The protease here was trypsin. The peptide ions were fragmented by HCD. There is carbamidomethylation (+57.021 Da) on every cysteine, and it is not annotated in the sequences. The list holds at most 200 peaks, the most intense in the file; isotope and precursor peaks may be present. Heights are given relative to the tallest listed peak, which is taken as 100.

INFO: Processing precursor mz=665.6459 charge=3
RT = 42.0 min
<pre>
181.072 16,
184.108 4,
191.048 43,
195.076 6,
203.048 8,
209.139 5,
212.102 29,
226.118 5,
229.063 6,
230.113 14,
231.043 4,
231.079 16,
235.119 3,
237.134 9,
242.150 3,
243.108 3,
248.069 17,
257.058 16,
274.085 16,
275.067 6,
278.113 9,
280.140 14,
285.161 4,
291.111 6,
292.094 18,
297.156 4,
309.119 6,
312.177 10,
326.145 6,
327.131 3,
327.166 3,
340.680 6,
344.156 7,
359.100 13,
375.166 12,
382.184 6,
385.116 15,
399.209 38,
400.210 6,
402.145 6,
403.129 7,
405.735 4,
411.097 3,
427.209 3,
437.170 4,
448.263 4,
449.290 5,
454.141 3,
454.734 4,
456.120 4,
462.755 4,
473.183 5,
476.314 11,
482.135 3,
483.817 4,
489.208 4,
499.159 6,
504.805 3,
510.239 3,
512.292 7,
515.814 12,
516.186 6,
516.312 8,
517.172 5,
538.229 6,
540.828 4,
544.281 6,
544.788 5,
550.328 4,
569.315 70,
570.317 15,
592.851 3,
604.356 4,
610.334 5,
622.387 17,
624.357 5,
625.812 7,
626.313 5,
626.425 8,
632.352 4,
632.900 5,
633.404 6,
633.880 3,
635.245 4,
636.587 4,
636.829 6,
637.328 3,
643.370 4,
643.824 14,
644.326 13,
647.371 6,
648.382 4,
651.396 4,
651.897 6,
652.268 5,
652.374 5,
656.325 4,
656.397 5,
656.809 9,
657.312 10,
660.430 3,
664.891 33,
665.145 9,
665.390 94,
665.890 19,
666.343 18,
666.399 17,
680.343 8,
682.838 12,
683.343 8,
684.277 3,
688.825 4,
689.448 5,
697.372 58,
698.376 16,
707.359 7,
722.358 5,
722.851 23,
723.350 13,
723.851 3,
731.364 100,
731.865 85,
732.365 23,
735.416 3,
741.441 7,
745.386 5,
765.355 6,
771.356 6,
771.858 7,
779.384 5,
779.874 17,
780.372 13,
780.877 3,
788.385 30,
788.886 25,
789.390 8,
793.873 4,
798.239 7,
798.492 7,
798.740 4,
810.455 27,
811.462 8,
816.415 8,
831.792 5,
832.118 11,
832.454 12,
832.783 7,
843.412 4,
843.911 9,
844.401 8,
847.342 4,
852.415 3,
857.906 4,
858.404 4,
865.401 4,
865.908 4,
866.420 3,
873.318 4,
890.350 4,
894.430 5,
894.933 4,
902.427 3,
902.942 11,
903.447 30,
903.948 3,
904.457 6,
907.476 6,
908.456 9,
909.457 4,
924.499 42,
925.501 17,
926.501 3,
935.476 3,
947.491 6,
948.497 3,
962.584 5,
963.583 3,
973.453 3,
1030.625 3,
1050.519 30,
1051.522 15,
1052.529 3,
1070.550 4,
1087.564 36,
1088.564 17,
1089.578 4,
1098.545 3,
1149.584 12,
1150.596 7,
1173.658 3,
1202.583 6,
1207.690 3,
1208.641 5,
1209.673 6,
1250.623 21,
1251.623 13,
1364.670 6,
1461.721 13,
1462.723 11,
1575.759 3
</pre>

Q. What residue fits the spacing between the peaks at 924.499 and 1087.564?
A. It works out to 163.065, which fits tyrosine (Y) (residue mass 163.063).

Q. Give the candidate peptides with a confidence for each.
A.
- [Carbamyl]-M[Oxidation]TQNPNYYNLQGISHR	very strong

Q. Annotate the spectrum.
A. y12(2+) at 731.36; y12(2+) 13C at 731.87; y5 at 569.32; y6 at 697.37; b1 at 191.05; y8 at 924.50; y3 at 399.21; y9 at 1087.56; y13(2+) at 788.39; int. NP at 212.10; y7 at 810.46; y13(2+) 13C at 788.89; y12(2+) 13C2 at 732.37; y12-NH3(2+) at 722.85; y10 at 1250.62; b2 at 292.09; y9 13C at 1088.56; y8 13C at 925.50; y13-NH3(2+) at 779.87; b2-H2O at 274.09; y6 13C at 698.38; y5 13C at 570.32; int. TQ at 230.11; y12-NH3(2+) 13C at 723.35; y10 13C at 1251.62; y13-NH3(2+) 13C at 780.37; y12 at 1461.72; int. PNY at 375.17; y11(2+) at 682.84; y15(2+) at 902.94; y12 13C at 1462.72; y2 at 312.18; int. NY at 278.11; y7 13C at 811.46; y6-NH3 at 680.34; y11(2+) 13C at 683.34; y13(2+) 13C2 at 789.39; b3-NH3 at 403.13; y4 at 512.29; int. TQN at 344.16; y10(2+) at 625.81; y8-NH3 at 907.48; y3-NH3 at 382.18; y3 13C at 400.21; y6-NH3(2+) at 340.68; b4-H2O at 516.19; y11 at 1364.67; int. PNYY at 538.23; int. NPN at 326.15; b3-H2O at 402.15; y9(2+) at 544.28; int. PNYYNL at 765.36; y15-NH3(2+) at 894.43; y12-H2O(2+) at 722.36; int. PNYYN at 652.27; y10(2+) 13C at 626.31; b4-NH3 at 517.17; y13-H2O(2+) at 779.38; y5(2+) at 285.16; b7-H2O at 890.35; y7(2+) at 405.74; y8(2+) at 462.76; int. NPNY at 489.21; y15-NH3(2+) 13C at 894.93; int. NP-CO at 184.11; y14-H2O(2+) at 843.41; y13-NH3(2+) 13C2 at 780.88; int. QN at 243.11; int. LQ at 242.15; y14(2+) at 852.42; y13 at 1575.76; int. YY at 327.13; y8 13C2 at 926.50; y12-NH3(2+) 13C2 at 723.85

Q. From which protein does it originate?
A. U5 small nuclear ribonucleoprotein 200 kDa helicase (SNRNP200, O75643), residues 1764 to 1779.

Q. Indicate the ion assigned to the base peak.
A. m/z 731.364 = y12(2+); the last 12 residues (PNYYNLQGISHR), charge 2+.